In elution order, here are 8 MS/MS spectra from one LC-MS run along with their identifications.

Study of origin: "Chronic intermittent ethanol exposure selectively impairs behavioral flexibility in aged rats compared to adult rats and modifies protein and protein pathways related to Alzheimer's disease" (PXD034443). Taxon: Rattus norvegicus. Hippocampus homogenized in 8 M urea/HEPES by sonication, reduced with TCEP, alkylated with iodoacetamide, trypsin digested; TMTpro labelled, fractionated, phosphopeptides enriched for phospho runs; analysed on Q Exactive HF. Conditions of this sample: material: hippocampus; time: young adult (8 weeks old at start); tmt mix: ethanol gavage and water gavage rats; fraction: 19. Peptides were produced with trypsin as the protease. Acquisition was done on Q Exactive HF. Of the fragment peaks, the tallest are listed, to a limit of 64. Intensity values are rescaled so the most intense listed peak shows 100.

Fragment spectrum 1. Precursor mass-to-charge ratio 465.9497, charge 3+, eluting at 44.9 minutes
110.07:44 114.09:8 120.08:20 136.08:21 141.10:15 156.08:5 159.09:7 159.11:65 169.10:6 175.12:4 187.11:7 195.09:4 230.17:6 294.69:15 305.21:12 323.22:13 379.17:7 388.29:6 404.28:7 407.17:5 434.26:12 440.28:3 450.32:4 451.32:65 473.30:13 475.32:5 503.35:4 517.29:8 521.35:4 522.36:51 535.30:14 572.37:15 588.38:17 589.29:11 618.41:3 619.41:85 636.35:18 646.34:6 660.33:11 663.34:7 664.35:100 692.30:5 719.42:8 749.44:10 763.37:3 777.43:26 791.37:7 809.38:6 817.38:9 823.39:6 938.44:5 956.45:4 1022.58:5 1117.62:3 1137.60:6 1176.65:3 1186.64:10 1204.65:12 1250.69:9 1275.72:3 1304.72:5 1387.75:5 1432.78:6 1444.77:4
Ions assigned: 451.32: y1 +K[TMTpro], 522.36: y2 +A, 619.41: y3 +P, 434.26: b1 +[TMTpro]-E, 535.30: b2 +T, 664.35: b3 +E, 777.43: b4 +L, 517.29: b2-H2O, 646.34: b3-H2O, 636.35: a3, 749.44: a4, 141.10: internal PA-CO, 169.10: internal PA, 305.21: cleaved tag
Putative IDs:
  [TMTpro]-ETELPAK[TMTpro] - 99%
Formula: C50[13C]14H108N10[15N]4O19; Calculated mass: 1394.8266 Da; Precursor mass error: +0.5 ppm

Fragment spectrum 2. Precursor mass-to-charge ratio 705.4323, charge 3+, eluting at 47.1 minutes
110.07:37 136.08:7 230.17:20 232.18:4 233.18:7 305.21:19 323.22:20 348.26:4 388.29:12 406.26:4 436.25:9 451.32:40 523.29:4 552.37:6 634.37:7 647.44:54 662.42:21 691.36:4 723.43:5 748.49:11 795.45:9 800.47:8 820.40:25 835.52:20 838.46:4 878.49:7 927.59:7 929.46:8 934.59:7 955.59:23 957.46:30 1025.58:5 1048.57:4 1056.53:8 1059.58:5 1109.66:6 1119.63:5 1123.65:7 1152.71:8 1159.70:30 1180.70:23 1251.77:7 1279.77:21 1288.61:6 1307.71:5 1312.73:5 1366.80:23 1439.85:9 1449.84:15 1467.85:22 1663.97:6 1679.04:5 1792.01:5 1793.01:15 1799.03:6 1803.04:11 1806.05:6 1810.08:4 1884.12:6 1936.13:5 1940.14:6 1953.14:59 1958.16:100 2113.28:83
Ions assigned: 451.32: y1 +K[TMTpro], 647.44: y3 +PV, 748.49: y4 +T, 835.52: y5 +S, 934.59: y6 +V, 1159.70: y9 +PGA, 1679.04: y11 +SK[TMTpro], 436.25: b1 +[TMTpro]-M, 523.29: b2 +S, 955.59: b3 +K[TMTpro], 1109.66: b5 +PG, 1180.70: b6 +A, 1279.77: b7 +V, 1366.80: b8 +S, 1467.85: b9 +T, 1663.97: b11 +PV, 1449.84: b9-H2O, 927.59: a3, 1152.71: a6, 1251.77: a7, 1439.85: a9, 305.21: cleaved tag
Putative IDs:
  [TMTpro]-MSK[TMTpro]PGAVSTPVK[TMTpro] - 99%
Formula: C76[13C]21H167N17[15N]6O25S; Calculated mass: 2113.2751 Da; Precursor mass error: -0.0 ppm

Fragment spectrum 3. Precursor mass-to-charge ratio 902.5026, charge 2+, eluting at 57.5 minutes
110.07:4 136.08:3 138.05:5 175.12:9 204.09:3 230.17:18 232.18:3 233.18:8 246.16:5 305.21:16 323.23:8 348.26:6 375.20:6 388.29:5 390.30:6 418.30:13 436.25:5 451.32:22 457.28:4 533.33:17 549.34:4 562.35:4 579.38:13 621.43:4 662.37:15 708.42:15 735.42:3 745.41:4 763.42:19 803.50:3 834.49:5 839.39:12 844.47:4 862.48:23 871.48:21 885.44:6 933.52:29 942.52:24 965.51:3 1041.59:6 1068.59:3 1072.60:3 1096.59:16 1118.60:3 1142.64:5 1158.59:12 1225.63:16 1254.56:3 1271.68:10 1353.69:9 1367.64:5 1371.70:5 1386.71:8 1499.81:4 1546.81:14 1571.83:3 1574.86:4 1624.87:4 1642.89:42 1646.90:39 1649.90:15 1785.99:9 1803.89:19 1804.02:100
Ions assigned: 451.32: y1 +K[TMTpro], 579.38: y2 +Q, 708.42: y3 +E, 871.48: y4 +Y, 942.52: y5 +A, 1041.59: y6 +V, 1142.64: y7 +T, 1271.68: y8 +E, 1386.71: y9 +D, 418.30: b1 +[TMTpro]-L, 533.33: b2 +D, 662.37: b3 +E, 763.42: b4 +T, 862.48: b5 +V, 933.52: b6 +A, 1096.59: b7 +Y, 1225.63: b8 +E, 1353.69: b9 +Q, 562.35: y2-NH3, 745.41: b4-H2O, 844.47: b5-H2O, 390.30: a1, 735.42: a4, 834.49: a5, 1068.59: a7, 136.08: immonium Y, 305.21: cleaved tag
Putative IDs:
  [TMTpro]-LDETVAYEQK[TMTpro] - 99%
Formula: C68[13C]14H132N14[15N]4O26; Calculated mass: 1802.9911 Da; Precursor mass error: -0.3 ppm
Likely also present: [TMTpro]-MLTAQDVSYDEAR, 2+, precursor 901.95. Ions: 175.12: y1, 246.16: y2, 375.20: y3, 549.34: b2, 839.39: y7, 1254.56: y11, 1367.64: y12

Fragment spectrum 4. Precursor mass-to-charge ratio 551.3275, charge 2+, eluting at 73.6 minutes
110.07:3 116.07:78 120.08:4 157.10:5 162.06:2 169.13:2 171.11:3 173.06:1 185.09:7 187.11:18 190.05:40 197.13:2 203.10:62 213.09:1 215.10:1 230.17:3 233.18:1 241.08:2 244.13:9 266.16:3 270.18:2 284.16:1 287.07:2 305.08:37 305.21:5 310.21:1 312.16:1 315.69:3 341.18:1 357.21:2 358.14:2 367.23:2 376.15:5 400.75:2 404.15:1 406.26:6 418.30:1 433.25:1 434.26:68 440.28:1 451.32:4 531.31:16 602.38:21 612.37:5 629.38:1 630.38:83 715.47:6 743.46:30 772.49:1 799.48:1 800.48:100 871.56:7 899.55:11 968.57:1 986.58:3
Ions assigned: 116.07: y1 +P, 203.10: y2 +S, 434.26: b1 +[TMTpro]-E, 531.31: b2 +P, 630.38: b3 +V, 743.46: b4 +L, 800.48: b5 +G, 899.55: b6 +V, 986.58: b7 +S, 185.09: y2-H2O, 284.16: y3-H2O, 341.18: y4-H2O, 612.37: b3-H2O, 968.57: b7-H2O, 406.26: a1, 602.38: a3, 715.47: a4, 772.49: a5, 871.56: a6, 157.10: internal GV, 169.13: internal PV-CO, 171.11: internal LG, 187.11: internal VS, 197.13: internal PV, 244.13: internal GVS, 270.18: internal VLG, 310.21: internal PVL, 357.21: internal LGVS, 367.23: internal PVLG, 305.21: cleaved tag
Putative IDs:
  [TMTpro]-EPVLGVSP - 99%
Formula: C44[13C]7H85N9[15N]2O15; Calculated mass: 1100.6402 Da; Precursor mass error: +0.2 ppm

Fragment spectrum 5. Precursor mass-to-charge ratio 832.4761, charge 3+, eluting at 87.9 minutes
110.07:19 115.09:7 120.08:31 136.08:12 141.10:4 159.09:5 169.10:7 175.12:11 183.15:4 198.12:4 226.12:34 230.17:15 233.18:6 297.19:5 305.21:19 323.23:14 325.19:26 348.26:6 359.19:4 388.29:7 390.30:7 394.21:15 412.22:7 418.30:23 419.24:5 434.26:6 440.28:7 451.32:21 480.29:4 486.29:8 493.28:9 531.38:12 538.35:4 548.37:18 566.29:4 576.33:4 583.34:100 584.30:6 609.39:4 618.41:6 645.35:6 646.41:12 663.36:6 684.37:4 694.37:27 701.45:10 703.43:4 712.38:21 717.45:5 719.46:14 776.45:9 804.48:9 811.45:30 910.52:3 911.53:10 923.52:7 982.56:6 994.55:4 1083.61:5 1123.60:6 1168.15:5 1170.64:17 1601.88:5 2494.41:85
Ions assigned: 451.32: y1 +K[TMTpro], 548.37: y2 +P, 434.26: b1 +[TMTpro]-E, 576.33: b3 +AA, 663.36: b4 +S, 776.45: b5 +L, 923.52: b6 +F, 994.55: b7 +A, 1123.60: b8 +E, 645.35: b4-H2O, 120.08: immonium F, 305.21: cleaved tag
Putative IDs:
  [TMTpro]-EAASLFAEMFGGK[TMTpro]PK[TMTpro] - 90%
Formula: C96[13C]21H186N20[15N]6O30S; Calculated mass: 2494.4076 Da; Precursor mass error: -0.4 ppm

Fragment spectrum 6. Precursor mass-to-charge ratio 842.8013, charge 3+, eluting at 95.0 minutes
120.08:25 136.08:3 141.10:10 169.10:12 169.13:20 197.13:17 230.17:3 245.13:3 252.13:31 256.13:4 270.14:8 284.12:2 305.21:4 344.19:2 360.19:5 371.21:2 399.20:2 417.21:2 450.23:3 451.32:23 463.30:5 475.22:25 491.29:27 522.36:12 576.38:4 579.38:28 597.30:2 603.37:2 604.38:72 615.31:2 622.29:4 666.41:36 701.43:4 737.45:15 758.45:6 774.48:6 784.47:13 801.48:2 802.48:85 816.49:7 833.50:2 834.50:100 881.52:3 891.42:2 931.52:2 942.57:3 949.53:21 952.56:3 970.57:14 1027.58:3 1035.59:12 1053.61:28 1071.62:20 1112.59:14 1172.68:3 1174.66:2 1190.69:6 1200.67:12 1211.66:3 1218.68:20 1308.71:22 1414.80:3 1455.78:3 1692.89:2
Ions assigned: 451.32: y1 +K[TMTpro], 522.36: y2 +A, 579.38: y3 +G, 666.41: y4 +S, 737.45: y5 +A, 834.50: y6 +P, 949.53: y7 +D, 1112.59: y8 +Y, 1211.66: y9 +V, 1308.71: y10 +P, 1455.78: y11 +F, 491.29: b1 +[TMTpro]-W, 604.38: b2 +L, 701.43: b3 +P, 802.48: b4 +T, 970.57: b6 +PA, 1071.62: b7 +T, 1218.68: b8 +F, 1414.80: b10 +PV, 1692.89: b12 +YD, 816.49: y6-H2O, 931.52: y7-H2O, 784.47: b4-H2O, 881.52: b5-H2O, 952.56: b6-H2O, 1053.61: b7-H2O, 1200.67: b8-H2O, 463.30: a1, 576.38: a2, 774.48: a4, 942.57: a6, 1190.69: a8, 141.10: internal PA-CO, 169.10: internal PA, 169.13: internal PV-CO, 197.13: internal PV, 245.13: internal FP, 252.13: internal TPA-H2O, 256.13: internal PAS, 270.14: internal TPA, 284.12: internal DPA, 344.19: internal FPV, 360.19: internal PVY, 417.21: internal PATF, 475.22: internal PVYD, 615.31: internal PTPATF, 120.08: immonium F, 136.08: immonium Y, 305.21: cleaved tag
Putative IDs:
  [TMTpro]-WLPTPATFPVYDPASGAK[TMTpro] - 99%
Formula: C108[13C]14H182N22[15N]4O31; Calculated mass: 2525.3815 Da; Precursor mass error: +0.2 ppm

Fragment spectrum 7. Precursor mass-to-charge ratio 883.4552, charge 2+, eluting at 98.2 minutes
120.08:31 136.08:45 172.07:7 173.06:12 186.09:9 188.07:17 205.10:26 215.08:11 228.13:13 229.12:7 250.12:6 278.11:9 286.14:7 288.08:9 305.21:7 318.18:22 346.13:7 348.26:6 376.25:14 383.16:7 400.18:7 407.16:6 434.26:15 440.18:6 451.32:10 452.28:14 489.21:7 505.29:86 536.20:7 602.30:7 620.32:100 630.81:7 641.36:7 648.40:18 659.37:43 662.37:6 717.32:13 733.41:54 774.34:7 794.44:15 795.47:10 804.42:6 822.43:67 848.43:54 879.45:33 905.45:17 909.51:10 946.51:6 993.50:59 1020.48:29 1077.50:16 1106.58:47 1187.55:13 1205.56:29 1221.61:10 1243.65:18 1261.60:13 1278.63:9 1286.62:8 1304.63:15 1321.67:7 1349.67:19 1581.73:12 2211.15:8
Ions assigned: 205.10: y1 +W, 318.18: y2 +L, 376.25: b1 +[TMTpro]-A, 505.29: b2 +E, 659.37: b4 +PG, 822.43: b5 +Y, 879.45: b6 +G, 993.50: b7 +N, 1106.58: b8 +L, 1221.61: b9 +D, 1278.63: b10 +G, 1349.67: b11 +A, 641.36: b4-H2O, 804.42: b5-H2O, 348.26: a1, 794.44: a5, 1321.67: a11, 172.07: internal GN, 173.06: internal DG, 228.13: internal NL, 229.12: internal LD, 278.11: internal GYG, 286.14: internal LDG, 400.18: internal GNLD, 489.21: internal PGYGN, 136.08: immonium Y, 305.21: cleaved tag
Putative IDs:
  [TMTpro]-AEPGYGNLDGAVLW - 99%
Formula: C75[13C]7H121N17[15N]2O24; Calculated mass: 1764.9007 Da; Precursor mass error: -2.8 ppm

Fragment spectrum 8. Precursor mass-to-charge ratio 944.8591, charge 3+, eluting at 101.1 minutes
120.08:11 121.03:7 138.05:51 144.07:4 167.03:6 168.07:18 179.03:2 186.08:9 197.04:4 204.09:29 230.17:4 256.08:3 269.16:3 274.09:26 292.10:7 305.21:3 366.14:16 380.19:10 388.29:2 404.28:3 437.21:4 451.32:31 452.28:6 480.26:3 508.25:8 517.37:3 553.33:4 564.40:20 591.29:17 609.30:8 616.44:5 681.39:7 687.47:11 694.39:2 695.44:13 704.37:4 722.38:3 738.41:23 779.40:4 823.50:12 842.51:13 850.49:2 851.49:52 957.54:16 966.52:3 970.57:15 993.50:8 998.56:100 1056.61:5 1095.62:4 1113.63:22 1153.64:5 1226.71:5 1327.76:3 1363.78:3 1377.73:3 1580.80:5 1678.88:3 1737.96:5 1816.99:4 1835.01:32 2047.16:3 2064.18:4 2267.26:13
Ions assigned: 451.32: y1 +K[TMTpro], 564.40: y2 +I, 695.44: y3 +M, 842.51: y4 +F, 957.54: y5 +D, 1056.61: y6 +V, 1113.63: y7 +G, 1226.71: y8 +I, 1327.76: y9 +T, 1737.96: y14, 1835.01: y15 +P, 452.28: b1 +[TMTpro]-F, 553.33: b2 +T, 681.39: b3 +Q, 738.41: b4 +G, 851.49: b5 +L, 998.56: b6 +F, 1095.62: b7 +P, 1816.99: y15-H2O, 823.50: a5, 970.57: a6, 380.19: internal PPGQ, 437.21: internal PPGQG, 508.25: internal PPGQGA, 120.08: immonium F, 305.21: cleaved tag
Putative IDs:
  [TMTpro]-FTQGLFPPGQGATIGVDFMIK[TMTpro] - 99%
Formula: C120[13C]14H208N26[15N]4O34S; Calculated mass: 2831.5541 Da; Precursor mass error: +0.5 ppm